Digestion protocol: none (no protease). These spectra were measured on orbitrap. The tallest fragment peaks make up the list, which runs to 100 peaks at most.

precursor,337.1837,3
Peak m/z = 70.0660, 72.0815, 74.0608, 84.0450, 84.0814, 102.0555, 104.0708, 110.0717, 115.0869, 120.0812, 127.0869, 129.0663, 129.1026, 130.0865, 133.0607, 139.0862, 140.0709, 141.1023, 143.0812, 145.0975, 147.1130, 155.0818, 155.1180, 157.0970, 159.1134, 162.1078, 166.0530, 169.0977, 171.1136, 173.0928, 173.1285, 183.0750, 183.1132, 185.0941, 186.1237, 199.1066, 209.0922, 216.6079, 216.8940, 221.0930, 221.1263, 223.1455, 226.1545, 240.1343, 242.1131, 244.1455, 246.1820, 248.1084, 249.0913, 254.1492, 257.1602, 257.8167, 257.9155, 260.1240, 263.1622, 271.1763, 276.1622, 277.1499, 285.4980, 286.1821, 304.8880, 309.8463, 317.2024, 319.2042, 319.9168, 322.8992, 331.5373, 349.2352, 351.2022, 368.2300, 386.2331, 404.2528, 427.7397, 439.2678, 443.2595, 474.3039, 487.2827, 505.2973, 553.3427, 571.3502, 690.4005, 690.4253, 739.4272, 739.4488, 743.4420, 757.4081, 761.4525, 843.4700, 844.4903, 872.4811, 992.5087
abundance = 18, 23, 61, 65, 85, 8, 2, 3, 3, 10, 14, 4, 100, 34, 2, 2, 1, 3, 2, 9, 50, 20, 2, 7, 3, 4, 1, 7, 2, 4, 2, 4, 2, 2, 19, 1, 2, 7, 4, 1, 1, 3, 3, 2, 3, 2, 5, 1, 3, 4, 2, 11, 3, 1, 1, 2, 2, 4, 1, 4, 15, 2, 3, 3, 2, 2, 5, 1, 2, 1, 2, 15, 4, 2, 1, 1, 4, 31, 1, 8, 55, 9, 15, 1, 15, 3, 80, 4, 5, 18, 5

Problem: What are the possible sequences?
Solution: M[Oxidation]TAGKTGTVK
Confidence: 0.99

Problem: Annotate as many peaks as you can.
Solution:
V immonium: 72.0815
y1++: 74.0608
K-NH3 immonium: 84.0814
y1-H2O+: 129.1026
y1-NH3+: 130.0865
y1+: 147.1130
b2-CH4SO+: 185.0941
a2+: 221.0930
int(TGT-H2O): 242.1131
y5-H2O++: 244.1455
y2+: 246.1820
b2+: 249.0913
int(AGK): 257.1602
int(TGT): 260.1240
y6++: 317.2024
y4+: 404.2528
y5-H2O+: 487.2827
y5+: 505.2973
y7+: 690.4253
y8-H2O+: 743.4420
y8+: 761.4525
y9-H2O+: 844.4903
Probable second peptide in the scan: KAAPAPKAQK (3+), giving b3+ 271.1763, b4+ 368.2300, b5+ 439.2678, y4+ 474.3039, y7+ 739.4488